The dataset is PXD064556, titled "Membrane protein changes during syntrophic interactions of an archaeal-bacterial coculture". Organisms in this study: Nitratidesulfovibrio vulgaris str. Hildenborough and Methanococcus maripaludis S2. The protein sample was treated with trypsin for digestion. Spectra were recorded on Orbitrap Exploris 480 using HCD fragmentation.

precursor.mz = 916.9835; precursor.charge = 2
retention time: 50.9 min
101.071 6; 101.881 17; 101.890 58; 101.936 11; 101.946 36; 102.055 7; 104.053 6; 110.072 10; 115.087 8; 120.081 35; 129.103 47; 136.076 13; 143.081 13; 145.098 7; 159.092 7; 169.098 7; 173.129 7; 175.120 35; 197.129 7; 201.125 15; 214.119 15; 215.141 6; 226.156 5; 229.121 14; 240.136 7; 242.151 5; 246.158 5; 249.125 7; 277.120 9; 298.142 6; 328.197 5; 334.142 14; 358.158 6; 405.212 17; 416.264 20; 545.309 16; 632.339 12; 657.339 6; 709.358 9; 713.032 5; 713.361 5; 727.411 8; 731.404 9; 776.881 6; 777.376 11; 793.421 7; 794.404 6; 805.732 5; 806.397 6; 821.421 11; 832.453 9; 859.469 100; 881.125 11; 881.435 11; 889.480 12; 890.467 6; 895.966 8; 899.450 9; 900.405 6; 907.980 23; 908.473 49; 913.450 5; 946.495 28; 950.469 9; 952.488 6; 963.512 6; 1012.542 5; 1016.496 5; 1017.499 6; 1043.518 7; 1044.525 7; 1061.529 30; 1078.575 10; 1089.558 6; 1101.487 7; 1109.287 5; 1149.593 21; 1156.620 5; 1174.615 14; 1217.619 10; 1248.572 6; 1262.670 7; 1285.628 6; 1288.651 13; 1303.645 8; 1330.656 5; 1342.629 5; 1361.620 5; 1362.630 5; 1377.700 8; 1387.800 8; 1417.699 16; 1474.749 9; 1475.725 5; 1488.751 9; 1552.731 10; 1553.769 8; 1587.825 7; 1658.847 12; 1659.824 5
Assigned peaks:
101.071: imm(Q)
102.055: imm(E)
120.081: imm(F)
175.120: y1
201.125: a2
229.121: b2
242.151: internal AVA
246.158: y2
328.197: y3-NH3
416.264: y4
545.309: y5
709.358: b12 2+
727.411: b7
794.404: b14 2+
821.421: y7
859.469: y15 2+
907.980: precursor-H2O 2+
908.473: precursor-NH3 2+
950.469: y8
1012.542: b9
1089.558: y9-NH3
1217.619: y10-NH3
1288.651: b11
1330.656: y11-NH3
1417.699: b12
1474.749: y13-NH3
1488.751: b13
1587.825: b14
1658.847: b15
Top hit: DLIGSLQREFEEAVAR - very strong
Modified residues: none; Theoretical neutral mass: 1831.9428 Da; Precursor mass error: +5.2 ppm; Intensity explained: 39%; Bond coverage: 10 of 15; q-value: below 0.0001; Protein match: Oxidoreductase, 2-nitropropane dioxygenase family (DVU_2064, Q72AD3); Protein positions: 351-366; Organism: Nitratidesulfovibrio vulgaris; Stretches of unproven order: I3-Q7, F10-E11